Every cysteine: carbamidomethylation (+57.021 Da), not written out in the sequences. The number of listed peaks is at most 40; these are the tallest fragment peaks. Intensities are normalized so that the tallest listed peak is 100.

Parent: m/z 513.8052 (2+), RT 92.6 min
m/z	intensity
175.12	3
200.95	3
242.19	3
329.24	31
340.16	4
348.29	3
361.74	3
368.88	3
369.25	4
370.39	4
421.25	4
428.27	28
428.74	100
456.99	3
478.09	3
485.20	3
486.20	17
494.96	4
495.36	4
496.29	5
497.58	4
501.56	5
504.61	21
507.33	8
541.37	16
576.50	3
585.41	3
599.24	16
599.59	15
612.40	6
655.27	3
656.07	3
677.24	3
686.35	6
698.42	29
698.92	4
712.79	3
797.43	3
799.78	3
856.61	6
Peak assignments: 175.12: y1 +R, 329.24: y3 +PG, 428.27: y4 +V, 541.37: y5 +L, 612.40: y6 +A, 856.61: y8 +PF, 428.74: y8++, 486.20: b5, 599.24: b6 +L, 698.42: b7 +V, 504.61: parent-H2O++
Match: GLPFALVPGR (99%)
PTMs: none
Molecular formula: C49H79N13O11
Monoisotopic mass: 1025.6022 Da
Mass error: -6.2 ppm
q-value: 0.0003
Protein match: Uncharacterized protein (AB1Y20_005554, A0AB34J4J8)
Organism: Prymnesium parvum
Measured neutral mass: 1025.596 Da

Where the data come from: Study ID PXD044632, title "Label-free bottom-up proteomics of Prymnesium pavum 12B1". Material from Prymnesium parvum was analysed. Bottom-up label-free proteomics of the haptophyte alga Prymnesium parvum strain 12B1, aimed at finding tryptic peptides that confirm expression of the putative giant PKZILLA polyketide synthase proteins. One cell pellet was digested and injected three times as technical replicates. Peptides were produced with trypsin as the protease. MS/MS on Orbitrap Fusion, fragmentation by CID. MS2 resolution: low (0.5 m/z tolerance).